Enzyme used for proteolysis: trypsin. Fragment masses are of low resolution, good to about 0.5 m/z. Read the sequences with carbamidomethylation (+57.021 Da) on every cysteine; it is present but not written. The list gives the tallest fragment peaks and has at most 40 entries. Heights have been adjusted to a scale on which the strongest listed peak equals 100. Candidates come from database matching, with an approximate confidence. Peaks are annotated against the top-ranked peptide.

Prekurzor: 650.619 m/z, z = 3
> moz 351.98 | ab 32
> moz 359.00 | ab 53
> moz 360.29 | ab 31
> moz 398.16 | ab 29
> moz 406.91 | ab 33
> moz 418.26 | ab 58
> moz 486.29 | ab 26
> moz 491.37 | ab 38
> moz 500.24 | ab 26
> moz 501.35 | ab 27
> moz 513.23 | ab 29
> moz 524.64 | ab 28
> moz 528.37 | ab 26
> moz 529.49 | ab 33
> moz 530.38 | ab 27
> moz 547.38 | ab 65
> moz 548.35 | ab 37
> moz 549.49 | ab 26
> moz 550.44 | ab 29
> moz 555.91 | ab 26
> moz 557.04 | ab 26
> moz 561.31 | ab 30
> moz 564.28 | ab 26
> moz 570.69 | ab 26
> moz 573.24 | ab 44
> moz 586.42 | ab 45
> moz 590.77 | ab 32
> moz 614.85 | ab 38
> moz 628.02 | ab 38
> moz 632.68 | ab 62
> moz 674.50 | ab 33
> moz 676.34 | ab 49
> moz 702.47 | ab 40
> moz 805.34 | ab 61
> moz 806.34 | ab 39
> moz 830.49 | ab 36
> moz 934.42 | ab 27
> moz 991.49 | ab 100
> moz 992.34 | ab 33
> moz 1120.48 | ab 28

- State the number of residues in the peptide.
  Its length is 18 residues.

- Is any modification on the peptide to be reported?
  Modifications to report: none.

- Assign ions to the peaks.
  991.49 y9
547.38 y5
805.34 y7
418.26 y4
676.34 y6
573.24 b11²⁺ or b6
702.47 b13²⁺ or b7
806.34 y7+i
830.49 b8
992.34 y9+i
351.98 b7²⁺
1120.48 y10
934.42 y8
486.29 b5
564.28 b11-H2O²⁺

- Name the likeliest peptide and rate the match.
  {"RKGSGSEQEGEEEEGGER": 0.99}

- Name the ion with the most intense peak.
  The m/z 991.49 peak is y9, meaning the last 9 residues (GEEEEGGER), charge 1+.

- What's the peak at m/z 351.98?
  m/z 351.98: b7²⁺, the first 7 residues (RKGSGSE), charge 2+.

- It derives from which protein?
  RNA polymerase-associated protein CTR9 homolog (Ctr9, Q62018), residues 938 to 955.

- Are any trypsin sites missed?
  After R1 and K2; 2 in total.